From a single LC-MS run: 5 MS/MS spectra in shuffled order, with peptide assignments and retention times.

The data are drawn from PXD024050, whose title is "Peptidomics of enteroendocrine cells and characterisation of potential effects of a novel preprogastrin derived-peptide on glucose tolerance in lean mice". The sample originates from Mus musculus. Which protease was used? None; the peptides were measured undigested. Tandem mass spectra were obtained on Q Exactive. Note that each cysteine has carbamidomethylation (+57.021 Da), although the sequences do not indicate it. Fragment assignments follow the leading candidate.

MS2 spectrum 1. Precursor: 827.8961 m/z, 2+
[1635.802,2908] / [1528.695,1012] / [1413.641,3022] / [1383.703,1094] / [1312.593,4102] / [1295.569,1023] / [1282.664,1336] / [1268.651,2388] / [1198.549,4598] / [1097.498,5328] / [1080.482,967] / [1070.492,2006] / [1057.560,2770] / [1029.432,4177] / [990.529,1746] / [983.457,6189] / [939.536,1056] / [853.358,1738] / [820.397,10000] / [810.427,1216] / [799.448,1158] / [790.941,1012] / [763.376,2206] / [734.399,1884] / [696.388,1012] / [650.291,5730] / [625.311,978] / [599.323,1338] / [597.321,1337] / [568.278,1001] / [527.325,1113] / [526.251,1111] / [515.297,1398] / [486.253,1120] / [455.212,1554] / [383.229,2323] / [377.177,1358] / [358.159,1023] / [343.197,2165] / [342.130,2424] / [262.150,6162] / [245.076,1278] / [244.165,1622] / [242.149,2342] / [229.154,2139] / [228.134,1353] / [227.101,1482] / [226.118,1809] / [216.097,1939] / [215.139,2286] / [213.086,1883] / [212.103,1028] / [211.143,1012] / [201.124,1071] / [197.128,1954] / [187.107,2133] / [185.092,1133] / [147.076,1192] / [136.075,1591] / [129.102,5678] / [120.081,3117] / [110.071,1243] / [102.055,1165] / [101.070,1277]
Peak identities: 820.40 y7; 983.46 y8; 262.15 y2; 650.29 y5; 1097.50 y9; 1198.55 y10; 1312.59 y11; 1413.64 y12; 242.15 b3; 215.14 internal IT; 763.38 y6; 343.20 b4; 197.13 internal IT-H2O; 216.10 internal TN; 136.08 immonium Y; 377.18 y3; 101.07 a2; 1295.57 y11-NH3; 1080.48 y9-NH3
Suggested sequence: GAITNTNYGICLDSR (high, 99%)
RT: 60.5 min

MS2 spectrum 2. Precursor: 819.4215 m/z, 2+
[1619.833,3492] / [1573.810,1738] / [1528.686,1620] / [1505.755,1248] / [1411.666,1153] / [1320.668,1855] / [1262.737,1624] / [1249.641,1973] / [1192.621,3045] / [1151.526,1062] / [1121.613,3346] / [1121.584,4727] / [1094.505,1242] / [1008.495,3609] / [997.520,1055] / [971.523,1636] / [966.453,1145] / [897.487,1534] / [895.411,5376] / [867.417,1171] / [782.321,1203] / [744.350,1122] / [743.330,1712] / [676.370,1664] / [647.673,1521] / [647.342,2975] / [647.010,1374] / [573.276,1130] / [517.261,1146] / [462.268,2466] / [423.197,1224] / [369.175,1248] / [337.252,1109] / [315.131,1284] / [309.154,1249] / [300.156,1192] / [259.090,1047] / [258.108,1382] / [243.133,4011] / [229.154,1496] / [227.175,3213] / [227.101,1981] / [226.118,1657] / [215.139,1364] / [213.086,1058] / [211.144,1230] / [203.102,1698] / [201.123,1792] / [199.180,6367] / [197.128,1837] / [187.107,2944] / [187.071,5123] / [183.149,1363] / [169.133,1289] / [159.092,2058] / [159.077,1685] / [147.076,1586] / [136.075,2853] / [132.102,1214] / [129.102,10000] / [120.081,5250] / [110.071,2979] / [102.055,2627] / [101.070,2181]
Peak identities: 199.18 a2; 895.41 b8; 1121.58 b10; 243.13 y2-H2O; 1008.50 b9; 227.18 b2; 1192.62 b11; 110.07 immonium H; 102.06 immonium E; 1249.64 b12; 1320.67 b13; 258.11 internal AGE; 315.13 internal GAGE; 132.10 y1; 300.16 y3-H2O; 867.42 a8; 1411.67 y14; 517.26 y6
Suggested sequence: IIEESGEHIIAGAGEL (high, 98%)
RT: 67.3 min

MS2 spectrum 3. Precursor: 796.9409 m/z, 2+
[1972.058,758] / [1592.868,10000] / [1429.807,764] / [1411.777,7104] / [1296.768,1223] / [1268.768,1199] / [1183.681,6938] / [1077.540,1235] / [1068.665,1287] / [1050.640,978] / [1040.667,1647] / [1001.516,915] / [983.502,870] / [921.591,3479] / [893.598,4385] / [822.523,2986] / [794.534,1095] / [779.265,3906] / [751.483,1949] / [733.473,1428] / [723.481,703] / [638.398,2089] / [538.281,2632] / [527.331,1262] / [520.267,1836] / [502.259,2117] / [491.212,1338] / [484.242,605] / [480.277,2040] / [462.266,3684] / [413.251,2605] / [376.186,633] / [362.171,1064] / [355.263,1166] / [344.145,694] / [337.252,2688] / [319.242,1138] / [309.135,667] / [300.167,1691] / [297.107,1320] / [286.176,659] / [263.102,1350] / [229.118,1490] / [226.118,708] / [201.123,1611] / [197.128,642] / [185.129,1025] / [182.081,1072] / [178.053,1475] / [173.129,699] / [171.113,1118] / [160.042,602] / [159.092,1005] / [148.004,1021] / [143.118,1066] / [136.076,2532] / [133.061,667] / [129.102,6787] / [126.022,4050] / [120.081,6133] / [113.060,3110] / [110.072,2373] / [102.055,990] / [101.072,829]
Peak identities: 1592.87 precursor; 1411.78 b12; 1183.68 b10; 120.08 immonium F; 893.60 a8; 921.59 b8; 822.52 b7; 413.25 b3; 136.08 immonium Y; 638.40 b5; 751.48 b6; 300.17 b2; 1040.67 a9; 733.47 b6-H2O; 491.21 internal FDLD; 297.11 y2; 1068.67 b9; 1296.77 b11; 1268.77 a11; 182.08 y1; 362.17 internal VFD; 1050.64 b9-H2O; 344.15 internal DLD; 376.19 internal FDL
Suggested sequence: (ac)-TRLPKLAVFDLDY (high, 99%)
RT: 81.7 min

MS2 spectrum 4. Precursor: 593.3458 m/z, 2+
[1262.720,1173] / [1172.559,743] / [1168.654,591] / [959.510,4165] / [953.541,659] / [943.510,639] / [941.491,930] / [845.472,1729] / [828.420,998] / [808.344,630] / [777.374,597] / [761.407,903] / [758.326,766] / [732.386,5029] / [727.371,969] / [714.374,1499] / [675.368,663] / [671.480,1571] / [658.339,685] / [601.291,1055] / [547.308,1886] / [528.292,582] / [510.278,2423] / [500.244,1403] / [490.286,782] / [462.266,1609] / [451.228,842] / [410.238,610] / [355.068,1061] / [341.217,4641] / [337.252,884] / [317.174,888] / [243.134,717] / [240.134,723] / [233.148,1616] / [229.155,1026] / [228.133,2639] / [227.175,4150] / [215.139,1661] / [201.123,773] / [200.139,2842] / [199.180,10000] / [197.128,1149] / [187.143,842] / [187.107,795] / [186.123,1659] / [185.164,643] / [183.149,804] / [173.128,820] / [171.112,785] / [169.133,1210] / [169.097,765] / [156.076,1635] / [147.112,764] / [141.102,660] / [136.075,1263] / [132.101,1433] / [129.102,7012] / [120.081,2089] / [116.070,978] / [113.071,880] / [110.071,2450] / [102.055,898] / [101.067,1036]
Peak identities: 199.18 a2; 732.39 y7; 341.22 b3; 959.51 y9; 227.18 b2; 200.14 internal IN-CO; 228.13 internal IN; 547.31 y5; 845.47 y8; 215.14 y2-H2O; 186.12 internal GK; 233.15 y2; 714.37 y7-H2O; 132.10 y1; 102.06 immonium E; 171.11 internal LG; 490.29 y4; 658.34 y6-NH3; 675.37 y6; 953.54 b9; 528.29 y10-NH3²⁺
Suggested sequence: LINLGQGKETL (high, 99%)
RT: 65.8 min

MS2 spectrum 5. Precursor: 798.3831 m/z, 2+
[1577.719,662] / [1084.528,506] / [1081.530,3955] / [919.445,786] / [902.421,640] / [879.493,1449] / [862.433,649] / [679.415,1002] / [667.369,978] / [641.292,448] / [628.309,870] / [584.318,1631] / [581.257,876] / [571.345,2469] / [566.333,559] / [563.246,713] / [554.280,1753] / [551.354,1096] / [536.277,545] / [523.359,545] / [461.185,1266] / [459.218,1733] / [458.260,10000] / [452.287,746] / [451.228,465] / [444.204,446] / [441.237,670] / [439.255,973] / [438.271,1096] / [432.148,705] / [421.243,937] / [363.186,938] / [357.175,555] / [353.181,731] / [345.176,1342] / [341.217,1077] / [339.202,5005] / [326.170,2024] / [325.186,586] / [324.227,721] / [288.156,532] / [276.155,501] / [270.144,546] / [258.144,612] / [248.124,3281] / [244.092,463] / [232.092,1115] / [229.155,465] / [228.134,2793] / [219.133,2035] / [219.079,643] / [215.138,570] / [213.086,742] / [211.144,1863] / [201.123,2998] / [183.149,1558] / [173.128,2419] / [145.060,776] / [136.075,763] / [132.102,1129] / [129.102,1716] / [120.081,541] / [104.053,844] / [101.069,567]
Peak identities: 339.20 internal GPAL; 201.12 b2; 173.13 a2; 219.13 y2; 345.18 y4-H2O; 132.10 y1; 232.09 internal SGS; 363.19 y4; 581.26 y6; 104.05 immonium M; 919.45 y10; 563.25 y6-H2O; 862.43 y9; 902.42 b10; 258.14 y3-H2O; 357.18 b4-H2O; 270.14 b3-H2O; 288.16 b3; 1084.53 b12-H2O; 276.16 y3; 444.20 b5-H2O
Suggested sequence: SLSSSSQGPALSMSGSL (high, 99%)
RT: 62.2 min